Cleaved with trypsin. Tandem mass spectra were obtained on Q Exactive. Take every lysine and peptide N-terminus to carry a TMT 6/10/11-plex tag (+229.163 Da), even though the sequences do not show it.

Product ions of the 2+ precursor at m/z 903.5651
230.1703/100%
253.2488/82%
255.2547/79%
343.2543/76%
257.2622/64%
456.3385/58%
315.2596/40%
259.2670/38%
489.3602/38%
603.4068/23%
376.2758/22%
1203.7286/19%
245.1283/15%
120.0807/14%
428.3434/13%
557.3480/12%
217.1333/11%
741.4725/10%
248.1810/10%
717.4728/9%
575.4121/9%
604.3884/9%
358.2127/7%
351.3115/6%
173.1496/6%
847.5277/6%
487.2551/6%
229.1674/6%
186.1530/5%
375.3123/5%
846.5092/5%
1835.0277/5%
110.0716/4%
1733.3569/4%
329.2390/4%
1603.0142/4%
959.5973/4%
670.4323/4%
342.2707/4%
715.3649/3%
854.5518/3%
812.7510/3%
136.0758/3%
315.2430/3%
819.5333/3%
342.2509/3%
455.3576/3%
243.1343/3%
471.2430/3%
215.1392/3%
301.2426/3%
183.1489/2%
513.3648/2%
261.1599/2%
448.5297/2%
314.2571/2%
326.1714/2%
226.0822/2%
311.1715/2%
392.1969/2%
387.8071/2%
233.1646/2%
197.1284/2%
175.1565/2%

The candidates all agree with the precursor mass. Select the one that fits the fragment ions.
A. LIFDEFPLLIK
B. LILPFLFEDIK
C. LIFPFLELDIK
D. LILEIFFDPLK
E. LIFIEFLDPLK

LIFPFLELDIK, option C. b and y ions matched in the spectrum: 6 for A, 5 for B, 11 for C, 4 for D and 6 for E.

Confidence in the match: 99%
Interpreted peaks: 230.1703 (whole tag) | 343.2543 (b1) | 456.3385 (b2) | 315.2596 (a1) | 489.3602 (y2) | 603.4068 (b3) | 376.2758 (y1) | 1203.7286 (y8) | 120.0807 (Imm-F) | 428.3434 (a2) | 717.4728 (y4) | 575.4121 (a3) | 604.3884 (y3) | 358.2127 (internal IFP) | 847.5277 (b5) | 487.2551 (internal PFLE) | 846.5092 (y5) | 959.5973 (y6) | 715.3649 (internal PFLELD) | 819.5333 (a5) | 471.2430 (internal LELD) | 392.1969 (internal FPF)